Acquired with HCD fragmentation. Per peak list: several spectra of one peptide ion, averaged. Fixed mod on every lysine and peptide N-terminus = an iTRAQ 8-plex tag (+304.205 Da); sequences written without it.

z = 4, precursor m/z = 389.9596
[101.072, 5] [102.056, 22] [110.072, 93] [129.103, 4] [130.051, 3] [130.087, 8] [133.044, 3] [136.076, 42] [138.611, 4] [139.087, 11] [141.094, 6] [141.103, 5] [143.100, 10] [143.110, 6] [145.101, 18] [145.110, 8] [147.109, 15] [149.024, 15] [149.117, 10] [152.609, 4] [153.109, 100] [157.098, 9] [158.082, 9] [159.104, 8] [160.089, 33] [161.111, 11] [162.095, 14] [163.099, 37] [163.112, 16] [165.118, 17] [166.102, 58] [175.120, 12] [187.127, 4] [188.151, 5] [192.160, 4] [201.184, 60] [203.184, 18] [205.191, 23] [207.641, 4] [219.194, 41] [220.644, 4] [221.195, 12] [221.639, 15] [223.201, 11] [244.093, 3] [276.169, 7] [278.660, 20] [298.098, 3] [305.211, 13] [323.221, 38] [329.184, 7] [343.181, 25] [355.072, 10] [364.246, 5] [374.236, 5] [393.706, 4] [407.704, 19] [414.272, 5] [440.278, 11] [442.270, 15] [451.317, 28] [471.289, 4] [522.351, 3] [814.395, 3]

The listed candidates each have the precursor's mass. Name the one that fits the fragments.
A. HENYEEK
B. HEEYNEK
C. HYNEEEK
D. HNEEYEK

HNEEYEK, choice D. Matches among the b and y ions: 4 for A, 3 for B, 3 for C and 7 for D.

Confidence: firm, 99%
Fragment ions: Imm-E (102.056), Imm-H (110.072), Imm-Y (136.076), b1^2+ (221.639), b2^2+ (278.660), tag ion (305.211), b3^2+ (343.181), b4^2+ (407.704), a1 (414.272), b1 (442.270), y1 (451.317), b4 (814.395)